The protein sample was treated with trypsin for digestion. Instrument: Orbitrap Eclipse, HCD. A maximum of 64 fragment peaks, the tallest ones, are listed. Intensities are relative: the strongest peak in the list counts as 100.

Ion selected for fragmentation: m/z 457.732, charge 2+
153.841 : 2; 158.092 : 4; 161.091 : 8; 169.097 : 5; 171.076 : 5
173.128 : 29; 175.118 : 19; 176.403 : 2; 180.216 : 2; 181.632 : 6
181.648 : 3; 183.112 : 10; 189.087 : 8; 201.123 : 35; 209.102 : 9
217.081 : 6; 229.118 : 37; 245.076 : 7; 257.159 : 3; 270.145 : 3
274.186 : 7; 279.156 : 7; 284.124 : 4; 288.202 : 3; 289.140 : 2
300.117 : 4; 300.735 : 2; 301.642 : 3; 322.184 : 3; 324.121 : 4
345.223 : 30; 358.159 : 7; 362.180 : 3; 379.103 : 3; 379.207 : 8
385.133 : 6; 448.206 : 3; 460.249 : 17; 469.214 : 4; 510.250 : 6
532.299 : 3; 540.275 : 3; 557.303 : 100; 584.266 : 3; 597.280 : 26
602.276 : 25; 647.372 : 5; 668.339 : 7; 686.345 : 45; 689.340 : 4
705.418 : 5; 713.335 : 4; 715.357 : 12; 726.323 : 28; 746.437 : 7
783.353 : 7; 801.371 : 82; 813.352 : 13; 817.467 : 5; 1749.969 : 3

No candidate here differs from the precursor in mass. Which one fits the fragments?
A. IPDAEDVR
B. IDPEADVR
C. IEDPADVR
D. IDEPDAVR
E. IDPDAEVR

It is D, IDEPDAVR.

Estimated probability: 0.99
Fragment matches: 158.092: y1-NH3, 175.118: y1, 201.123: a2, 217.081: internal DE-CO, 229.118: b2, 245.076: internal DE, 257.159: y2-NH3, 274.186: y2, 279.156: y5^2+, 284.124: internal PDA, 345.223: y3, 358.159: b3, 460.249: y4, 540.275: y5-NH3, 557.303: y5, 668.339: y6-H2O, 686.345: y6, 783.353: y7-H2O, 801.371: y7
Probably mixed in: TSESMGFR (2+), giving 189.087: b2, 322.184: y2, 379.207: y3, 510.250: y4, 597.280: y5, 726.323: y6, 813.352: y7